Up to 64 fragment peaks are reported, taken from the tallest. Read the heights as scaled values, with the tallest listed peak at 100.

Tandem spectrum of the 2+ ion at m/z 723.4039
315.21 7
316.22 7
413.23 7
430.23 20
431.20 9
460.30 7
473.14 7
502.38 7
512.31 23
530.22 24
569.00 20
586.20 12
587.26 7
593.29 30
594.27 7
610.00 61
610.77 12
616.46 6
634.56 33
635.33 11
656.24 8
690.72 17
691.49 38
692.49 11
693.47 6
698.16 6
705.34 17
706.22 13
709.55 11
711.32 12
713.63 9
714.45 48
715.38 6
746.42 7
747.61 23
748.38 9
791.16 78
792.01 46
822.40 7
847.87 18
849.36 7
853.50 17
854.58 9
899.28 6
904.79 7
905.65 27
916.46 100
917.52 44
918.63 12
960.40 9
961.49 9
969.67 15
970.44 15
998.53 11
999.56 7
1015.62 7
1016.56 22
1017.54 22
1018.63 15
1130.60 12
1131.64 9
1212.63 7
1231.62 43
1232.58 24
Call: TITDVPLLYPWK (prob. 99%)
Modified residues: none
Elemental formula: C71H108N14O18
Monoisotopic mass: 1444.7966 Da
Precursor mass error: -2.3 ppm
Share of listed intensity explained: 41%
Cleavages seen: 6 of 11
Taxon: Ceratopteris richardii
Specificity: one end was not made by the enzyme
Stretches of unproven order: T1-I2, P6-L8, P10-K12
Peak labels:
315.21 7 y2-H2O
316.22 7 unassigned
413.23 7 unassigned
430.23 20 y3
431.20 9 b4
460.30 7 unassigned
473.14 7 unassigned
502.38 7 a5
512.31 23 b5-H2O
530.22 24 b5
569.00 20 unassigned
586.20 12 unassigned
587.26 7 unassigned
593.29 30 y4
594.27 7 y4 iso1
610.00 61 unassigned
610.77 12 unassigned
616.46 6 y10++
634.56 33 unassigned
635.33 11 unassigned
656.24 8 unassigned
690.72 17 unassigned
691.49 38 unassigned
692.49 11 unassigned
693.47 6 unassigned
698.16 6 unassigned
705.34 17 unassigned
706.22 13 unassigned
709.55 11 unassigned
711.32 12 unassigned
713.63 9 unassigned
714.45 48 parent-H2O++
715.38 6 unassigned
746.42 7 unassigned
747.61 23 unassigned
748.38 9 unassigned
791.16 78 unassigned
792.01 46 unassigned
822.40 7 unassigned
847.87 18 unassigned
849.36 7 unassigned
853.50 17 b8
854.58 9 b8 iso1
899.28 6 unassigned
904.79 7 unassigned
905.65 27 unassigned
916.46 100 y7
917.52 44 y7 iso1
918.63 12 unassigned
960.40 9 unassigned
961.49 9 unassigned
969.67 15 unassigned
970.44 15 unassigned
998.53 11 b9-H2O or y8-NH3
999.56 7 unassigned
1015.62 7 y8
1016.56 22 b9
1017.54 22 unassigned
1018.63 15 unassigned
1130.60 12 y9
1131.64 9 y9 iso1
1212.63 7 unassigned
1231.62 43 y10
1232.58 24 y10 iso1

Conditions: organism=Ceratopteris richardii. Native protein complexes of fern (Ceratopteris richardii) frond extract were separated by size exclusion chromatography to profile co-fractionating proteins. Runs are consecutive fractions of a single separation, with no treatment comparison. Conditions of this sample: run type: fraction series; material: frond extract; extract: native extract, size exclusion chromatography. Proteolytic enzyme: trypsin. The mass spectrometer used for acquisition was Orbitrap Fusion. Fragment m/z values are accurate only to about 0.5.